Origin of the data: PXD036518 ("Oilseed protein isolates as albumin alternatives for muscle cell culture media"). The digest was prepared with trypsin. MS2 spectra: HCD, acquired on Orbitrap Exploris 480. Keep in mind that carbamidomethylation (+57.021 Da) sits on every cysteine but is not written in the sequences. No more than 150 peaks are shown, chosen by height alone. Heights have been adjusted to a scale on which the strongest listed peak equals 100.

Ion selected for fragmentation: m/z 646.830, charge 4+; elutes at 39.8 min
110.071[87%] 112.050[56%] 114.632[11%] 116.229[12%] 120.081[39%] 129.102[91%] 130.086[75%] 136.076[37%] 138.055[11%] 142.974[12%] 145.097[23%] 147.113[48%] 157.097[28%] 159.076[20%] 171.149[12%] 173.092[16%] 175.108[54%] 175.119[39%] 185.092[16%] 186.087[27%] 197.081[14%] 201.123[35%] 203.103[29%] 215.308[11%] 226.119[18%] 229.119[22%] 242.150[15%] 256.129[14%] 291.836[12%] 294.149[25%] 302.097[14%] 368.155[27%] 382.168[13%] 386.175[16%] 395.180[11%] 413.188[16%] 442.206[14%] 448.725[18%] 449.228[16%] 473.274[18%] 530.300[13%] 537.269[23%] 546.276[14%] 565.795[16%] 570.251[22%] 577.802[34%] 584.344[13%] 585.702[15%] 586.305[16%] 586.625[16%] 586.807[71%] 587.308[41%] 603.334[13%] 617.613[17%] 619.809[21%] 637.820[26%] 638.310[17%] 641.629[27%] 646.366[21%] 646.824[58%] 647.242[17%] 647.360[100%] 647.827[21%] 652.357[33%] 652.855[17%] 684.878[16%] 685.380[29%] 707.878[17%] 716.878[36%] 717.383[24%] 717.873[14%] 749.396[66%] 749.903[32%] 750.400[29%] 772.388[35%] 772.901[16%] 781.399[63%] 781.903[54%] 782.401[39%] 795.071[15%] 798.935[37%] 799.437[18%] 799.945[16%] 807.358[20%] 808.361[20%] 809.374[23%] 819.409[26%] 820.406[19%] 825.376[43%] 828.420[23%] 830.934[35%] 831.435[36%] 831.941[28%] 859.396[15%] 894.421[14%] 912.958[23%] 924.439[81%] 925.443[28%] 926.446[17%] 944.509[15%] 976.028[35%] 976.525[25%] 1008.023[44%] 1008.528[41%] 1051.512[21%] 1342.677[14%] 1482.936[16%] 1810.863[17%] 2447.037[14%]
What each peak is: 147.113 is y1 +K | 294.149 is y2 +M[Oxidation] | 537.269 is y5 +GSV | 652.357 is y12^2 | 716.878 is y13^2 +E | 781.399 is y14^2 +E | 830.934 is y15^2 +V | 1008.023 is y19^2 | 828.420 is y23^3 | 203.103 is b2 +TT | 570.251 is b5 +TEH | 825.376 is b8 +PSA | 413.188 is b8^2 | 924.439 is b9 +V | 129.102 is y1-H2O | 130.086 is y1-NH3 | 473.274 is y5-CH4SO | 684.878 is y13-CH4SO^2 | 707.878 is y13-H2O^2 | 749.396 is y14-CH4SO^2 | 772.388 is y14-H2O^2 | 798.935 is y15-CH4SO^2 | 976.028 is y19-CH4SO^2 | 185.092 is b2-H2O | 807.358 is b8-H2O | 175.108 is a2 | 256.129 is PSA internal | 368.155 is TEH internal | 110.071 is imm(H) | 652.855 is y12^2+i | 717.383 is y13^2+i | 749.903 is y14-CH4SO^2+i | 750.400 is y14-CH4SO^2+2i | 781.903 is y14^2+i | 782.401 is y14^2+2i | 799.437 is y15-CH4SO^2+i | 799.945 is y15-CH4SO^2+2i | 808.361 is b8-H2O+i | 831.435 is y15^2+i | 831.941 is y15^2+2i | 925.443 is b9+i | 926.446 is b9+2i | 976.525 is y19-CH4SO^2+i | 1008.528 is y19^2+i
Rank 1: TTTEHPSAVVEETERPGIIGSVM[Oxidation]K
Probability correct: 0.90
Measured neutral mass: 2583.291 Da